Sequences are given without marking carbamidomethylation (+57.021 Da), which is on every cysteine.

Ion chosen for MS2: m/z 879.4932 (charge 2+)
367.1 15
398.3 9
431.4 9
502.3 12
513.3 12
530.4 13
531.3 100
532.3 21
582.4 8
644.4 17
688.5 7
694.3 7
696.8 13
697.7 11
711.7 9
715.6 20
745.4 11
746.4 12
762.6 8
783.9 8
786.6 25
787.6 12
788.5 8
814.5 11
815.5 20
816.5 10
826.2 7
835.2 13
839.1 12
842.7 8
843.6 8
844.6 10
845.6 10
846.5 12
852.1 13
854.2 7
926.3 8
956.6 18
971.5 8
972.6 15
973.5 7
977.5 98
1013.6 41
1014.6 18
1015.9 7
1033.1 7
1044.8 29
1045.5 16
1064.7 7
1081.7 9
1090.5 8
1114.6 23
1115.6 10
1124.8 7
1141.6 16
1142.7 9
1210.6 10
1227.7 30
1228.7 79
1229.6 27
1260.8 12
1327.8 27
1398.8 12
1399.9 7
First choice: YPVAVSQGGIAAIPSLSK
ID confidence: 99%
Chemical formula: C80H132N20O24
Monoisotopic mass: 1756.9723 Da
Precursor mass error: -0.3 ppm
Intensity explained: 57%
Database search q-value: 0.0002
From protein: poly(A)-specific ribonuclease (TCDM_08618, V5B7G1)
Species: Trypanosoma cruzi
Order not fixed by the main ion series: Y1-V3, G9-I10, P14-K18
Labelled peaks: y5 (531.3) | y6 (644.4) | y7 (715.6) | y8 (786.6) | y10 (956.6) | y11 (1013.6) | y12 (1141.6) | y13 (1228.7) | y14 (1327.8) | y15 (1398.8) | b4 (431.4) | b5 (530.4) | b7 (745.4) | b10 (972.6) | b12 (1114.6) | b13 (1227.7) | y12-NH3 (1124.8) | a5 (502.3) | y5-H2O or b5-NH3 (513.3) | b13-NH3 or y13-H2O (1210.6) | y5 13C (532.3) | y8 13C (787.6) | b10 13C (973.5) | y11 13C (1014.6) | b12 13C (1115.6) | y12 13C (1142.7) | y13 13C (1229.6) | y15 13C (1399.9)

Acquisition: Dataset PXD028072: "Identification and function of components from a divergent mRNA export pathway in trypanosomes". In terms of species, the sample is from Trypanosoma cruzi Dm28c. Sample conditions: strain: Dm28c; genotype: wild type. Digestion: trypsin. Mass spectrometer: LTQ Orbitrap XL ETD. Fragment m/z values are accurate only to about 0.5.